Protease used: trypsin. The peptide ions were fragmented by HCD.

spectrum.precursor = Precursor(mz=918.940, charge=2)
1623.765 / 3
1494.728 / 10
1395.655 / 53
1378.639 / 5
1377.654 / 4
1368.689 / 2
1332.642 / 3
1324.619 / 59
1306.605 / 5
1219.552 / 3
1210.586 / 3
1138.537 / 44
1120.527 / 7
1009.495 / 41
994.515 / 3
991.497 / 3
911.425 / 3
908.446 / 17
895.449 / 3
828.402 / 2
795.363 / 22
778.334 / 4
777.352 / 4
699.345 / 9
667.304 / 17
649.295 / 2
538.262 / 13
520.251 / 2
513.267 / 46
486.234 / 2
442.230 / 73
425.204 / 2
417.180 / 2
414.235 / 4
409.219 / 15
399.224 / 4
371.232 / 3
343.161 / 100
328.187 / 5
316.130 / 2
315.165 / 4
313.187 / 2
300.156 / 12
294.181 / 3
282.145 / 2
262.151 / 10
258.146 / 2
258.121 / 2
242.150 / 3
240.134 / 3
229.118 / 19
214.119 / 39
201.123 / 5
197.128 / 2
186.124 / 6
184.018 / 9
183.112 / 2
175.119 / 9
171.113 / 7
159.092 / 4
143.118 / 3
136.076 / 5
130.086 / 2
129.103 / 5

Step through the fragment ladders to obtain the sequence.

Precursor m/z 918.940 at 2+ works out to 1835.865 Da neutral mass.

The y series is read from the C-terminus and starts from water plus a proton (19.018):
y1 175.119: +156.101 = R
y2 262.151: +87.032 = S
y3 409.219: +147.068 = F
y4 538.262: +129.043 = E
y5 667.304: +129.042 = E
y6 795.363: +128.059 = Q
y7 908.446: +113.083 = L/I
y8 1009.495: +101.049 = T
y9 1138.537: +129.042 = E
y10 1324.619: +186.082 = W
y11 1395.655: +71.036 = A
y12 1494.728: +99.073 = V
y13 1623.765: +129.037 = E
Spacing between the final y ion and MH+: 213.11 = tentatively G + R, or N + V, order unknown

b ions read from the N-terminal end; the starting point is a proton (1.007):
b2 214.119: +213.112 = tentatively G + R, or N + V, order unknown
b3 343.161: +129.042 = E
b4 442.230: +99.069 = V
b5 513.267: +71.037 = A
b6 699.345: +186.078 = W

What the steps support is <213.112>EVAWETLQEEFSR; they leave the rest open. L is written for L/I.

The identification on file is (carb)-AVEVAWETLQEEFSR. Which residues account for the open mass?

The gap of 213.112 is (carb)-AV, calculated 213.111.
Total: 1835.869 Da calculated, 1835.865 Da from the precursor.

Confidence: 99%
Labelled peaks:
  175.119 y1
  262.151 y2
  409.219 y3
  538.262 y4
  667.304 y5
  795.363 y6
  908.446 y7
  1009.495 y8
  1138.537 y9
  1324.619 y10
  1395.655 y11
  1494.728 y12
  1623.765 y13
  214.119 b2
  343.161 b3
  442.230 b4
  513.267 b5
  699.345 b6
  520.251 y4-H2O
  649.295 y5-H2O
  777.352 y6-H2O
  778.334 y6-NH3
  1120.527 y9-H2O
  1306.605 y10-H2O
  1377.654 y11-H2O
  1378.639 y11-NH3
  911.425 b8-H2O
  186.124 a2
  315.165 a3
  414.235 a4
  143.118 internal VA-CO
  171.113 internal VA
  201.123 internal VE-CO
  229.118 internal VE
  242.150 internal LQ
  258.121 internal AW
  282.145 internal EVA-H2O
  300.156 internal EVA
  316.130 internal WE
  328.187 internal VEV
  399.224 internal VEVA
  486.234 internal EVAW
  159.092 Imm-W